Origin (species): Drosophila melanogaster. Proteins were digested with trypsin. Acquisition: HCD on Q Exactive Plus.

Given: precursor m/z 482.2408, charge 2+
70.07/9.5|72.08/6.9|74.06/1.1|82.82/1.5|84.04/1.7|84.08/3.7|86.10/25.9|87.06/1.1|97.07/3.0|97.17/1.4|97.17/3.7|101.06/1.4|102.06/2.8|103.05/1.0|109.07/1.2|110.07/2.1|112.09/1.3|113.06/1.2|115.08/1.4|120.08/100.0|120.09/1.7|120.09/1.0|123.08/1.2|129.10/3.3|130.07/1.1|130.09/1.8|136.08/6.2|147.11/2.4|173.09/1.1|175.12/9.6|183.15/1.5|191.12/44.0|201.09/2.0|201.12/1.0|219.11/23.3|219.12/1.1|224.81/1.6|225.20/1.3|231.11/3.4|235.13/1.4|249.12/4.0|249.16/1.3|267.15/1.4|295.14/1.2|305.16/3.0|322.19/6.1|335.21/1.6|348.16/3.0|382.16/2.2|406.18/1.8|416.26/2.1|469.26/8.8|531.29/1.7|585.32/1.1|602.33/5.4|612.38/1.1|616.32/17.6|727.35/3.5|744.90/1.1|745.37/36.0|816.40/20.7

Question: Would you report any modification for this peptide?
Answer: No, none to report.

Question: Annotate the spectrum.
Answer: 175.12 y1 +R | 322.19 y2 +F | 469.26 y3 +F | 616.32 y4 +F | 745.37 y5 +E | 816.40 y6 +A | 219.11 b2 +FA | 348.16 b3 +E | 305.16 y2-NH3 | 727.35 y5-H2O | 191.12 a2 | 173.09 internal AE-CO | 201.09 internal AE | 267.15 internal FF-CO | 295.14 internal FF | 84.04 Imm-E-H2O | 102.06 Imm-E | 112.09 Imm-R-NH3 | 120.08 Imm-F

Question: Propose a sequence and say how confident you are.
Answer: FAEFFFR (99%)

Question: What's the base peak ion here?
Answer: At m/z 120.08: Imm-F, corresponding to the immonium ion of phenylalanine.

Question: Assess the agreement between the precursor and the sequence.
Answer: Expected m/z 482.2398; deviation +2.1 ppm.

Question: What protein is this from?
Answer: Discs large 5, isoform A (Dlg5, Q9VKG8), residues 653 to 659.